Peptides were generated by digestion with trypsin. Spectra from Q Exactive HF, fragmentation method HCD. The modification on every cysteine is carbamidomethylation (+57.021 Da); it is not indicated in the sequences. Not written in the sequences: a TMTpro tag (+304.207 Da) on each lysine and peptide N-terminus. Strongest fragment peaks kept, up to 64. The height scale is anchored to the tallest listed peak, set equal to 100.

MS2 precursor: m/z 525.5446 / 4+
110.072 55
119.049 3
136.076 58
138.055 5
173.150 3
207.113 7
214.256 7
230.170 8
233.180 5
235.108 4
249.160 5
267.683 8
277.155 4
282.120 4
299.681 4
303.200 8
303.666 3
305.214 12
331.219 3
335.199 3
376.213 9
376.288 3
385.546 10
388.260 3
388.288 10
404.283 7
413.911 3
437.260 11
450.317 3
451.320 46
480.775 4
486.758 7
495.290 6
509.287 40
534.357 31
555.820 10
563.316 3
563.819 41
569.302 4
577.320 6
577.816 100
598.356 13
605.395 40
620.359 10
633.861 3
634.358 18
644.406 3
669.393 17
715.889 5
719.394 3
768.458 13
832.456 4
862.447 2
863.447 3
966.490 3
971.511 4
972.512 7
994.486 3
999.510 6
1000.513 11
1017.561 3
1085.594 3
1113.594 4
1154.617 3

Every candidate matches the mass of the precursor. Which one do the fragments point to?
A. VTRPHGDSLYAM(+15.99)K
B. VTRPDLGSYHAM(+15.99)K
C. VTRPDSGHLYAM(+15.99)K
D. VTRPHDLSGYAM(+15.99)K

C, i.e. VTRPDSGHLYAM(+15.99)K.

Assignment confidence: 0.99
Explained peaks: immonium H at 110.07, immonium Y at 136.08, int. YA-CO at 207.11, int. YA at 235.11, int. LY-CO at 249.16, y2-CH4SO++ at 267.68, int. LY at 277.16, int. SGH at 282.12, y2++ at 299.68, y3-CH4SO++ at 303.20, cleaved tag at 305.21, b3++ at 331.22, y3++ at 335.20, a1 at 376.29, b8+++ at 385.55, b1 at 404.28, b5++ at 437.26, y1 at 451.32, b6++ at 480.78, b7++ at 509.29, y2-CH4SO at 534.36, b8-NH3++ at 569.30, b8++ at 577.82, y2 at 598.36, y3-CH4SO at 605.40, b9++ at 634.36, b3-NH3 at 644.41, y3 at 669.39, b10++ at 715.89, y4-CH4SO at 768.46, y4 at 832.46, b7 at 1017.56, b8 at 1154.62